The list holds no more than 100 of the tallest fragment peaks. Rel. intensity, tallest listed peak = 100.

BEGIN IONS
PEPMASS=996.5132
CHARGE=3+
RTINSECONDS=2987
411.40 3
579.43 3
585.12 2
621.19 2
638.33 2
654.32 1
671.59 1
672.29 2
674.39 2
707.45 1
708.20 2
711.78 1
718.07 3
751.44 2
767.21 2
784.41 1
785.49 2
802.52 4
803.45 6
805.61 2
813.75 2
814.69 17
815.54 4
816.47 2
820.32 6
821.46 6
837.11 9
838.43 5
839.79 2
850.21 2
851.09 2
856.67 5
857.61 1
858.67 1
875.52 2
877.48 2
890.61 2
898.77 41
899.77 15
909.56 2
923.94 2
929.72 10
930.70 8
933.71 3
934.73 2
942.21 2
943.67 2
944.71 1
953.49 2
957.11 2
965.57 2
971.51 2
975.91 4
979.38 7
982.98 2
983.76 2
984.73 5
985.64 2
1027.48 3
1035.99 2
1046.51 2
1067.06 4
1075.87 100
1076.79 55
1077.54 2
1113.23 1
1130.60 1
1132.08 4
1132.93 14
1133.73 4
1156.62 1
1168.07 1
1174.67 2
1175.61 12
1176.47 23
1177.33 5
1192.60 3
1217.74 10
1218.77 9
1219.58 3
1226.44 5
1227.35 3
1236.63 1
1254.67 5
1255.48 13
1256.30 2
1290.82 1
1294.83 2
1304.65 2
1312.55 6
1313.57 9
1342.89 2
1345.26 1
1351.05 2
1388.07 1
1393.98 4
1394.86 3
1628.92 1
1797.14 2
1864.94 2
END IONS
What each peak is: y8 856.67 | y11 1217.74 | y15(2+) 814.69 | y16(2+) 850.21 | y17(2+) 898.77 | y20(2+) 1075.87 | y21(2+) 1132.08 | y22(2+) 1175.61 | y23(2+) 1226.44 | y24(2+) 1254.67 | y24(3+) 837.11 | y26(2+) 1393.98 | y26(3+) 929.72 | b11 1192.60 | b8-H2O 820.32 | y8 13C 857.61 | y11 13C 1218.77
Best candidate: SNYDGTSLPAWPAPGKKPTYPAALSELR
Confidence in the match: confident
Modifications: none | Elemental formula: C136H207N35O41 | Calculated mass: 2986.5189 Da | Explained intensity: 44% | Backbone bonds with an ion: 11 of 27 | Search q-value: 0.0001 | Source protein: Uncharacterized protein (Tb11.02.2250, Q385V2) | Species: Trypanosoma brucei | Precursor neutral mass: 2986.518 Da | Order not fixed by the main ion series: S1-N2, Y3-D4, P9-W11, P14-K17, P18-Y20, P21-R28

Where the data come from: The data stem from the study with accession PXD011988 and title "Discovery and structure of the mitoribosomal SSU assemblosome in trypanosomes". Sample origin: Trypanosoma brucei brucei TREU927. Recorded for this sample: strain: TREU927; material: affinity-purified mitoribosomal small subunit assembly intermediate. The digestion used trypsin. The experiment used LTQ Orbitrap Elite as its mass spectrometer. Fragment masses are of low resolution, good to about 0.5 m/z.